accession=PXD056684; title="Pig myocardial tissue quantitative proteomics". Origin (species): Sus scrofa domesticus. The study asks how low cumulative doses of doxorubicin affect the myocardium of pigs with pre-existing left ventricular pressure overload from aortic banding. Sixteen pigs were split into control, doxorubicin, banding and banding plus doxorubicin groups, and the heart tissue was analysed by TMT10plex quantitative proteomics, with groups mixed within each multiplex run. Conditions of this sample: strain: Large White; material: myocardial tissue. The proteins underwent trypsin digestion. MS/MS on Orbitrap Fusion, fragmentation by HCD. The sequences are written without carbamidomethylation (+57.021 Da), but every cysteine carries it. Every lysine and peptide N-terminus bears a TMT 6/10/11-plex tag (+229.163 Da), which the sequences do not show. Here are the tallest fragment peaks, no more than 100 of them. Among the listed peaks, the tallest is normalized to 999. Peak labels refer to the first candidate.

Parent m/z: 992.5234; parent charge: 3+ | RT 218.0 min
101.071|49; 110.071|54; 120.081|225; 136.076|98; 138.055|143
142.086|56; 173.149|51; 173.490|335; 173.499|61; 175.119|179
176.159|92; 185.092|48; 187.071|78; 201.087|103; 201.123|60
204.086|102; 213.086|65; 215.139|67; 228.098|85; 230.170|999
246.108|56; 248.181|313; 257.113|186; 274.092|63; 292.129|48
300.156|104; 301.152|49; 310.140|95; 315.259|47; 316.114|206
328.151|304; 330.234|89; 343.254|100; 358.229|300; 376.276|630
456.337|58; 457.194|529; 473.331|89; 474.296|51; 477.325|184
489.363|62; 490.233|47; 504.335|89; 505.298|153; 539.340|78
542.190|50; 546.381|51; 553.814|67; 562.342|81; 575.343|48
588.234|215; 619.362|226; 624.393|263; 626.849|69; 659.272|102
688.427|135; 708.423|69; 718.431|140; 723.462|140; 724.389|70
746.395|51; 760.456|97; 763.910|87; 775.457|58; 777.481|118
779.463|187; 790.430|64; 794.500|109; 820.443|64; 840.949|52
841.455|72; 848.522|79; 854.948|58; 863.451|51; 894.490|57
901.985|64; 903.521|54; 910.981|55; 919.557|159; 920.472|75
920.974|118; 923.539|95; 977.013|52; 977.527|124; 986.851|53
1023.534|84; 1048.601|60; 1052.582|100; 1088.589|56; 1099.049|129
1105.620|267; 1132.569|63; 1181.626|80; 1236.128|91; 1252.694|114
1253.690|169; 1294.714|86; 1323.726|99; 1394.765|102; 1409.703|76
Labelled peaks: intact tag 230.170; y(1) 376.276; b(1) 358.229; imm. F 120.081; y(5) 779.463; b(2) 505.298; b(14)++ 1099.049; b(11)++ iso1 920.974; y(17)++ 1236.128; y(2) 504.335; a(1) 330.234; y(7) 1023.534; b(11)++ 920.472; y(4) 708.423; b(9)++ 790.430; b(10)++ 854.948; y(6) 894.490; prec-NH3+++ 986.851; b(12)++ 977.013; imm. Q 101.071
Best hit: QFPSQEEFKEMIEDAGFQK
Match confidence: highly likely
Modified residues: only the fixed ones
Share of listed intensity explained: 29%
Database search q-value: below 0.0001
Protein match: 2-methoxy-6-polyprenyl-1,4-benzoquinol methylase, mitochondrial (COQ5, F1RJK0)
Protein positions: 316-334
Species: Sus scrofa
Measured neutral mass: 2974.548 Da
Residues whose order the peaks leave open: P3-K9, G16-F17